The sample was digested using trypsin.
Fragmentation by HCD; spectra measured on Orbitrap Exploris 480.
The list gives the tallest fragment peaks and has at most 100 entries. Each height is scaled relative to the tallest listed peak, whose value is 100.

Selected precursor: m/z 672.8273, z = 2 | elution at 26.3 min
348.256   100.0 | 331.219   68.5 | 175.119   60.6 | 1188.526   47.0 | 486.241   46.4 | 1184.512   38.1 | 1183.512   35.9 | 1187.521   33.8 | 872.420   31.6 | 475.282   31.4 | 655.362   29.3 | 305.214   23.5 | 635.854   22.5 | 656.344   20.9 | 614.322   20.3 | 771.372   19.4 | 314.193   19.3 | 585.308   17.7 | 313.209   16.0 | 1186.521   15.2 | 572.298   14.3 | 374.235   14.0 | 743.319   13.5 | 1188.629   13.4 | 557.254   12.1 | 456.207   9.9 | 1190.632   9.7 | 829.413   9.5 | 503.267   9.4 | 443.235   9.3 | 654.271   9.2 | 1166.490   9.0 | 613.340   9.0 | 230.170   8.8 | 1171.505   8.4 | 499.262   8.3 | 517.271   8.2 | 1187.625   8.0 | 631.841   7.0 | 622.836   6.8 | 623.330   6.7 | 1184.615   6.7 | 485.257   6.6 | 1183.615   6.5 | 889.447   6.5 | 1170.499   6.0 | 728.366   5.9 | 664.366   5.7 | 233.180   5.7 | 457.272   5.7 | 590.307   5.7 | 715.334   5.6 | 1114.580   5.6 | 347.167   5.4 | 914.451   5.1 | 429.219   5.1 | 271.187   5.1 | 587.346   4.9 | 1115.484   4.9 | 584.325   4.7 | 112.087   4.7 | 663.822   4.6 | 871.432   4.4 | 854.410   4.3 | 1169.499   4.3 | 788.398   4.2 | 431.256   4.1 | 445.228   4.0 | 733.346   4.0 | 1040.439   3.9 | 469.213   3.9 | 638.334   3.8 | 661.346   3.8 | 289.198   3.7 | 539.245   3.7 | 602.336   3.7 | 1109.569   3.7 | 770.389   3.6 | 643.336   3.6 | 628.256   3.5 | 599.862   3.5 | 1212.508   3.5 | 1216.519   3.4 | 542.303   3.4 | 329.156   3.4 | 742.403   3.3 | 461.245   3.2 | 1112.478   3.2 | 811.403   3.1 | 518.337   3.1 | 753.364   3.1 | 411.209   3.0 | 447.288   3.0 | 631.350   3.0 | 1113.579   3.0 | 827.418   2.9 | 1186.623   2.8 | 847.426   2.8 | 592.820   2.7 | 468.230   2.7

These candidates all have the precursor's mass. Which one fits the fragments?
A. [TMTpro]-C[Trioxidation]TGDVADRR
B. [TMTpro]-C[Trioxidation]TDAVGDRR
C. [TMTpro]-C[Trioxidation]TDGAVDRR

B

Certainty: 0.90
Identified fragments: 175.119 -> y1 | 331.219 -> y2 | 503.267 -> y4 | 602.336 -> y5 | 788.398 -> y7 | 889.447 -> y8 | 445.228 -> y8^2+ | 456.207 -> b1 | 557.254 -> b2 | 743.319 -> b4 | 313.209 -> y2-H2O | 314.193 -> y2-NH3 | 429.219 -> y3-NH3 | 485.257 -> y4-H2O | 486.241 -> y4-NH3 | 584.325 -> y5-H2O | 585.308 -> y5-NH3 | 655.362 -> y6-H2O | 656.344 -> y6-NH3 | 770.389 -> y7-H2O | 771.372 -> y7-NH3 | 871.432 -> y8-H2O | 872.420 -> y8-NH3 | 539.245 -> b2-H2O | 654.271 -> b3-H2O | 663.822 -> parent-H2O^2+ | 329.156 -> int GDR | 112.087 -> immonium R-NH3 | 305.214 -> tag ion